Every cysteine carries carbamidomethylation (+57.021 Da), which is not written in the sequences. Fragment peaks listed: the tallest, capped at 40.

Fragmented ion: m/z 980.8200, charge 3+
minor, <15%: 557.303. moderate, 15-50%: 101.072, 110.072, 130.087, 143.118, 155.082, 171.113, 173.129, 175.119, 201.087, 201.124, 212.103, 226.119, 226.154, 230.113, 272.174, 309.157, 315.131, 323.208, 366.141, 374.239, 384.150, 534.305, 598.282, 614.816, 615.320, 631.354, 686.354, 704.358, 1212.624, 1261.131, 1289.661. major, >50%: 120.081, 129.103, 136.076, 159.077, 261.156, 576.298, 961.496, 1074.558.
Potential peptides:
* TGSSSPPGGPPKPGSQLDSMLGSLQSDLNK as its M+1 isotope: low
* TGSSSPPGGPPKPGSQ(deam)LDSMLGSLQSDLNK: very low
Neutral mass: 2939.438 Da (M+1 peak)
Peaks accounted for, taking the likeliest candidate: Imm-Q (101.07), y1-H2O (129.10), y1-NH3 (130.09), b2 (159.08), int. PGG (212.10), y2 (261.16), int. PPGG (309.16), b4-H2O (315.13), int. PPK (323.21), y3 (374.24), int. PGGPPK (534.31), y5 (576.30), int. PGSQLD (598.28), y6-H2O (686.35), y6 (704.36), y9 (961.50)

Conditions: Sampled organism(s): Homo sapiens. Enzyme: trypsin. Method used for fragmentation: HCD.